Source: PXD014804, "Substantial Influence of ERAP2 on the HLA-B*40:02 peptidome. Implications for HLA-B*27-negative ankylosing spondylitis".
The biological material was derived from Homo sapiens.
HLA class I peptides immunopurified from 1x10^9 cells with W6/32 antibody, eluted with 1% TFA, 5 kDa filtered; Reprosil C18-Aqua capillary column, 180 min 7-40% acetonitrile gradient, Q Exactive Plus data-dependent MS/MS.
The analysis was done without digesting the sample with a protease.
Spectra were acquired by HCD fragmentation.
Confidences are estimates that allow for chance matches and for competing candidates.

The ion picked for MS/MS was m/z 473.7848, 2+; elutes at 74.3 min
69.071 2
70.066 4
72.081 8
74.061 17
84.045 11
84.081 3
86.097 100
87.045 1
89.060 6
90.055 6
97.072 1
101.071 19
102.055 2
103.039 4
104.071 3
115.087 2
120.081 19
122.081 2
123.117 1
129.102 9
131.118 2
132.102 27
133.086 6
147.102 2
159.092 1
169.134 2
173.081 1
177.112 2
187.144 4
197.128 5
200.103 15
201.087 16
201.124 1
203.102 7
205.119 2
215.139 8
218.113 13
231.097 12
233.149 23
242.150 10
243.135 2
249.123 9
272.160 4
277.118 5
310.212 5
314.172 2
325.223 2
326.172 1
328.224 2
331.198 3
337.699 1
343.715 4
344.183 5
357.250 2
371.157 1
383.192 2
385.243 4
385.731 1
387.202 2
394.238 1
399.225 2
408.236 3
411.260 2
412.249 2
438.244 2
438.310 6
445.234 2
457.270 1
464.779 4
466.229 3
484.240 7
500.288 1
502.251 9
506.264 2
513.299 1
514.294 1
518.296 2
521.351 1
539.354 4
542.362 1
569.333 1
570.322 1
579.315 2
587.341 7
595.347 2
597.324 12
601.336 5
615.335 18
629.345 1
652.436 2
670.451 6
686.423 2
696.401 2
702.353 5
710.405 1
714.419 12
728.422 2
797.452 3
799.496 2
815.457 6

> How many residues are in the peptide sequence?
8 residues long.

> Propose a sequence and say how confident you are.
1. FEKPVLTL (confident)

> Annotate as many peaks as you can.
| m/z | ion |
|---|---|
| 70.066 | Imm-P |
| 72.081 | Imm-V |
| 74.061 | Imm-T |
| 84.045 | Imm-E-H2O |
| 84.081 | Imm-K-NH3 |
| 86.097 | Imm-L/I |
| 102.055 | Imm-E |
| 120.081 | Imm-F |
| 132.102 | y1 |
| 169.134 | int(PV-CO) |
| 197.128 | int(PV) |
| 215.139 | y2-H2O |
| 233.149 | y2 |
| 249.123 | a2 |
| 277.118 | b2 |
| 310.212 | int(PVL) |
| 325.223 | int(KPV) |
| 328.224 | y3-H2O |
| 387.202 | b3-H2O |
| 399.225 | b7-H2O(2+) |
| 408.236 | b7(2+) |
| 411.260 | int(PVLT) |
| 438.310 | int(KPVL) |
| 464.779 | precursor-H2O(2+) |
| 542.362 | y5 |
| 601.336 | b5 |
| 652.436 | y6-H2O |
| 670.451 | y6 |
| 686.423 | a6 |
| 696.401 | b6-H2O |
| 714.419 | b6 |
| 797.452 | b7-H2O |
| 799.496 | y7 |
| 815.457 | b7 |